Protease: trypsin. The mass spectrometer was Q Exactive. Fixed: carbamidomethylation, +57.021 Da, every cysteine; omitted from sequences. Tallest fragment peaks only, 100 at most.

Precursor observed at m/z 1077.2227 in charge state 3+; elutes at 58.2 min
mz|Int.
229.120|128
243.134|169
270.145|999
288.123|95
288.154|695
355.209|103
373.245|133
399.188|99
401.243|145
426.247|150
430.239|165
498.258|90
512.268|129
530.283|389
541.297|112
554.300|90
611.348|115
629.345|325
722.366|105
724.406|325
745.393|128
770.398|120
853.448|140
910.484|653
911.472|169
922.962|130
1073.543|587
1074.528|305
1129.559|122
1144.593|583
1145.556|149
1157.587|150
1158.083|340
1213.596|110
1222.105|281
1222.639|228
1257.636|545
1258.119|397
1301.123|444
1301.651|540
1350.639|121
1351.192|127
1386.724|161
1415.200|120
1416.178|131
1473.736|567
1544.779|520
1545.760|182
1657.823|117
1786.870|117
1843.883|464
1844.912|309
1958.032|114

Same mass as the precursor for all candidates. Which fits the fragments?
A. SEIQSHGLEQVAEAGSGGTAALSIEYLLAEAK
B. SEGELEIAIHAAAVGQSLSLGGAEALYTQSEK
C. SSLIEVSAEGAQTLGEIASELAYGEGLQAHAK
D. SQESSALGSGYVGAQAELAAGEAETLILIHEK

C
Series b and y, matched ions: 2 for A, 1 for B, 23 for C and 0 for D.

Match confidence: confident, 99%
Interpreted peaks: 355.209 (y3) | 426.247 (y4) | 554.300 (y5) | 724.406 (y7) | 853.448 (y8) | 910.484 (y9) | 1073.543 (y10) | 1144.593 (y11) | 1257.636 (y12) | 1473.736 (y14) | 1544.779 (y15) | 1657.823 (y16) | 1786.870 (y17) | 1843.883 (y18) | 1157.587 (y23^2) | 1222.105 (y24^2) | 1301.123 (y26^2) | 1415.200 (y28^2) | 288.154 (b3) | 401.243 (b4) | 530.283 (b5) | 629.345 (b6) | 1386.724 (b14) | 1213.596 (y24-NH3^2) | 270.145 (b3-H2O) | 512.268 (b5-H2O) | 611.348 (b6-H2O) | 373.245 (a4) | 229.120 (internal EV) | 243.134 (internal IE) | 1158.083 (y23^2 13C)